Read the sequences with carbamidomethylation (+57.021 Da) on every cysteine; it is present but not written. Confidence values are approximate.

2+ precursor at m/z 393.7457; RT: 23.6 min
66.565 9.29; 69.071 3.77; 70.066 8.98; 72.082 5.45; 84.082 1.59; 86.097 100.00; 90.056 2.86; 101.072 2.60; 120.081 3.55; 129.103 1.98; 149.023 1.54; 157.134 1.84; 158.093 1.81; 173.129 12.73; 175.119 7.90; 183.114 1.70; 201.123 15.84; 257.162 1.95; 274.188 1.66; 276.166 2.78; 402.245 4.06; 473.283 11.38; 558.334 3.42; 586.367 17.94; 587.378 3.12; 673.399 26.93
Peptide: ISLAQVR [0.99]
Mods: none
Calculated mass: 785.4759 Da
Explained intensity: 83%
Bonds covered: 6 of 6
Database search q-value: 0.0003
From protein: Kinesin (MXAN_3009, Q1D805)
Protein positions: 129-135
Fragment ions:
86.10 → imm L/I
673.40 → y6+
586.37 → y5+
201.12 → b2+
173.13 → a2+
473.28 → y4+
175.12 → y1+
72.08 → imm V
402.25 → y3+
101.07 → imm Q
257.16 → y2-NH3+
158.09 → y1-NH3+
183.11 → b2-H2O+
274.19 → y2+

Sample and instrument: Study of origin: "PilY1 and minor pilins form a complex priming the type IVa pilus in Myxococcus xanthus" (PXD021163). Organism(s): Myxococcus xanthus DK 1622. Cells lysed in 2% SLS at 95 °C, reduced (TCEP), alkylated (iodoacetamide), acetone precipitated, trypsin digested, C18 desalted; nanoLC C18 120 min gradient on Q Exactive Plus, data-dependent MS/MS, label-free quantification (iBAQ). Sample conditions: strain: DK1622 derivative. Protein digestion was performed with trypsin.